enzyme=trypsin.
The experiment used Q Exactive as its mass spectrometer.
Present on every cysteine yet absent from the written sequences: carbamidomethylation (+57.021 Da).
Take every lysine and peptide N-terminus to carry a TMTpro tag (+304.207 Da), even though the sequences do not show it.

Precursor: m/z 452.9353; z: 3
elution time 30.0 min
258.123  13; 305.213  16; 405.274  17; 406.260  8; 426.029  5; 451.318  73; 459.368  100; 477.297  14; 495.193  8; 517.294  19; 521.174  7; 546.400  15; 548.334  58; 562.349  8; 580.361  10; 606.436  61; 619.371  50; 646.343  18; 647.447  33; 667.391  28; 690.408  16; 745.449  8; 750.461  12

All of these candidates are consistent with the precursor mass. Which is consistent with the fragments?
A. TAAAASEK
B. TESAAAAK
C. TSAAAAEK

Candidate A.

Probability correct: 0.99
Labelled peaks: 451.318: y1; 548.334: b3; 619.371: b4; 667.391: y3; 690.408: b5; 305.213: tag ion; 477.297: b2; 580.361: y2; 406.260: b1; 562.349: y2-H2O